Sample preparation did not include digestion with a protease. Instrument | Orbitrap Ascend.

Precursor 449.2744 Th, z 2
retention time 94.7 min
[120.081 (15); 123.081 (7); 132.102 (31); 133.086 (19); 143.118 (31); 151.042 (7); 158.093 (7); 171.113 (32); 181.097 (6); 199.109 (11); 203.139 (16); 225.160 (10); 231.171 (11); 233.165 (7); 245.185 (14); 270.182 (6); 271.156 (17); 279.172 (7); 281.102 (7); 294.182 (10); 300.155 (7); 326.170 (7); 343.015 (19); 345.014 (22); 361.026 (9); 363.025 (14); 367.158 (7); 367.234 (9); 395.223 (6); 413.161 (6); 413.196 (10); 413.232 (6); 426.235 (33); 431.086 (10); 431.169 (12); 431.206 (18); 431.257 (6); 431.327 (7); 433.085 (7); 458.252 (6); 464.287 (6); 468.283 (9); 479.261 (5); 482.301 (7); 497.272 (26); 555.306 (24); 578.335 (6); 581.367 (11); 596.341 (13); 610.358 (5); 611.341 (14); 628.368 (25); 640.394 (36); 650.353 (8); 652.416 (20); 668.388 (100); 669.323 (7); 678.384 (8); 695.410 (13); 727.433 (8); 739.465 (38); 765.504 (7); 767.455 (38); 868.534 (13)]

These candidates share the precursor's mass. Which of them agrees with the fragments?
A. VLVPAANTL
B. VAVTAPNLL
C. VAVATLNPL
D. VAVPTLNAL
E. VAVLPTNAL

Choose D, VAVPTLNAL.

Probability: 0.99
Fragment assignments: [(132.102, "y1 +L"), (203.139, "y2 +A"), (628.368, "y6"), (727.433, "y7 +V"), (171.113, "b2 +VA"), (270.182, "b3 +V"), (367.234, "b4 +P"), (468.283, "b5 +T"), (581.367, "b6 +L"), (695.410, "b7 +N"), (300.155, "y3-NH3"), (610.358, "y6-H2O"), (611.341, "y6-NH3"), (678.384, "b7-NH3"), (143.118, "a2"), (426.235, "internal PTLN"), (497.272, "internal PTLNA")]